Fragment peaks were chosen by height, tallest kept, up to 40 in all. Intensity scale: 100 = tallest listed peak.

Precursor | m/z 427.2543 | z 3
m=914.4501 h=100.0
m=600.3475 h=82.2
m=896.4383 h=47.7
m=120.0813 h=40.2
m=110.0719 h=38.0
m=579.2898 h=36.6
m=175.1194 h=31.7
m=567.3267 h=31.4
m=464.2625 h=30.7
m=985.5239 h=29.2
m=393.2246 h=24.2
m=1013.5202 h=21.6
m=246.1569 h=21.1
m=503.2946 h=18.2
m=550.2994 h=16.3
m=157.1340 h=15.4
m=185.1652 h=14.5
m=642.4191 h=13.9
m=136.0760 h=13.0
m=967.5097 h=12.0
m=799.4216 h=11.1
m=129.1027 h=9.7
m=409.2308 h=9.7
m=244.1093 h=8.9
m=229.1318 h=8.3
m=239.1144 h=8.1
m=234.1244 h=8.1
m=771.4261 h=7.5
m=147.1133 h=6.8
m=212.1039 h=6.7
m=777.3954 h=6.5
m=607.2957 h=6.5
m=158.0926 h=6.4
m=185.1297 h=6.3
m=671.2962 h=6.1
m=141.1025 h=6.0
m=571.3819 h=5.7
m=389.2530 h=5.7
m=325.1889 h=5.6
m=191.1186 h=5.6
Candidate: K[Carbamidomethyl]GPLNLPNLTR (very low, 20%); [Carbamidomethyl]-KGPLNLPNLTR (very low, 15%); something else (medium, 65%)
What each peak is, assuming the first:
  158.0926 y1-NH3
  175.1194 y1
  325.1889 int PLN
  389.2530 y3
  503.2946 y4
  550.2994 b5-NH3
  567.3267 b5
  600.3475 y5

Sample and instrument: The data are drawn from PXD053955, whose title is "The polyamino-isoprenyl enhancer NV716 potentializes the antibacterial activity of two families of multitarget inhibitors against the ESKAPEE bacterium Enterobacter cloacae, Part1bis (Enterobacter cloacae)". Origin (species): Enterobacter cloacae. Experimental condition: strain: ATCC 23355; material: cell lysate; extract: streptavidin enrichment of click-labelled proteins. Cleaved with trypsin. Measured on Q Exactive Plus. Where isotope peaks gave a fragment's charge, it was converted to its singly charged m/z.